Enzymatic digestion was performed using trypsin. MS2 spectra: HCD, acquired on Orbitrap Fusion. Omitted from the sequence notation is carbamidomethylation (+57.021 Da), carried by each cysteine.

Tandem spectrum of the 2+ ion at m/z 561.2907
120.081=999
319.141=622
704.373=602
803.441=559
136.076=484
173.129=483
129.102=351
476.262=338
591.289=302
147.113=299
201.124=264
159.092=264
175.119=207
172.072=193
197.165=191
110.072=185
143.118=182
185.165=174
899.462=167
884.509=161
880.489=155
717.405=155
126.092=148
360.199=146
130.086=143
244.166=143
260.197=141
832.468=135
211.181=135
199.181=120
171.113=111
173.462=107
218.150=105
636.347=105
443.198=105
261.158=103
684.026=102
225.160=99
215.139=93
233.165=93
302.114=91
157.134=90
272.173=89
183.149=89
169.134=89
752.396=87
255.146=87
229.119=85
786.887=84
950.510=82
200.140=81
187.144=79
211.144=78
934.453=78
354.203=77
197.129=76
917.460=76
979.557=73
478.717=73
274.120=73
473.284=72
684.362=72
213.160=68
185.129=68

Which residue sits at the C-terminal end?
Arginine [R].

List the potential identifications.
1) NGFVLDGFPR (prob. 99%)

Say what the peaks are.
120.081 is Imm-F | 172.072 is b2 | 175.119 is y1 | 255.146 is y2-17 | 272.173 is y2 | 302.114 is b3-17 | 319.141 is b3 | 476.262 is y4 | 591.289 is y5 | 704.373 is y6 | 803.441 is y7 | 950.510 is y8

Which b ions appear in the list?
b2 and b3.